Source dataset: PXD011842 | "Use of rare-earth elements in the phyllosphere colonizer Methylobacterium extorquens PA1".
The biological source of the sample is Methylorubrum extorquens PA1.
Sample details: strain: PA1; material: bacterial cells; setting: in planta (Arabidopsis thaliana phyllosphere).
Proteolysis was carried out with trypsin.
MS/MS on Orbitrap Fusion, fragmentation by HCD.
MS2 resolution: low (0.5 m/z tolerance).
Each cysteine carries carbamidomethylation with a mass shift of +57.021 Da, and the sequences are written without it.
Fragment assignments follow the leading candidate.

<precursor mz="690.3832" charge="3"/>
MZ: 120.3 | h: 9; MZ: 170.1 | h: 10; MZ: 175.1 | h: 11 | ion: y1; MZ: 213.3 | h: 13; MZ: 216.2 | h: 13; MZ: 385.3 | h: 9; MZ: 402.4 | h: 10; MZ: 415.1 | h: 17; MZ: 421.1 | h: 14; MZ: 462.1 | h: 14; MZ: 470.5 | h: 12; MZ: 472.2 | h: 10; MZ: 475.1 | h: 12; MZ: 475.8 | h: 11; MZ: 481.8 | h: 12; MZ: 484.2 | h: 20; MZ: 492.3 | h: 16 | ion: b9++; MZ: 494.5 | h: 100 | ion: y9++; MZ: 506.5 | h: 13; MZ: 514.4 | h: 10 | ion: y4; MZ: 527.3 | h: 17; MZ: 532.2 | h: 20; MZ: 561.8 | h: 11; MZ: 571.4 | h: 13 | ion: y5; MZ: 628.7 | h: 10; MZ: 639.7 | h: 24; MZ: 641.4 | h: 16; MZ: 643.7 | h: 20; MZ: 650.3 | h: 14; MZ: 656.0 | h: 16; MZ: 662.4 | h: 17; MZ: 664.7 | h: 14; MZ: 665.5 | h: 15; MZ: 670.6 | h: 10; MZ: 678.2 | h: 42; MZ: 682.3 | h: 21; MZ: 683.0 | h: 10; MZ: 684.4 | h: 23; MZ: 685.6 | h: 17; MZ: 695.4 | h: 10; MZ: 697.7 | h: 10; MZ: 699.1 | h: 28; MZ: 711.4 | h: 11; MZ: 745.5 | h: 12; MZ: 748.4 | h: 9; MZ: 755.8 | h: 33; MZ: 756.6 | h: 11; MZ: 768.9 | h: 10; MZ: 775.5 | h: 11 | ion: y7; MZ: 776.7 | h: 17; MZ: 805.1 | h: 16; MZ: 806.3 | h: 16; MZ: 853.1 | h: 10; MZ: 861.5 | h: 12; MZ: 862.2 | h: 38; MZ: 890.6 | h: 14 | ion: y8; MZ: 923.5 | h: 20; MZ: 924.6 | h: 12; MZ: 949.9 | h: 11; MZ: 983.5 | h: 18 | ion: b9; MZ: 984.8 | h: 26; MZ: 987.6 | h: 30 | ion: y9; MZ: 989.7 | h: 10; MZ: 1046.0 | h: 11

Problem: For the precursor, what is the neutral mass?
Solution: Using (m/z − 1.00728) × 3, the mass is 2068.128 Da.

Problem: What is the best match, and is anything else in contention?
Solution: LKEVVADLDVPDGM(ox)GIILR (0.99)

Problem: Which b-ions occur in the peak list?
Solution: b9.

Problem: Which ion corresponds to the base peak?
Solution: m/z 494.5 is due to y9++, that is, the last 9 residues (PDGMGIILR), charge 2+.

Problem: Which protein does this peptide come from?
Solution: Ribonuclease E (rne, A0AAX3WBP7), residues 420 to 438.

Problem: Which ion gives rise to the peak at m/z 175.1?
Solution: Peak at m/z 175.1, assigned y1: the last residue (R), charge 1+.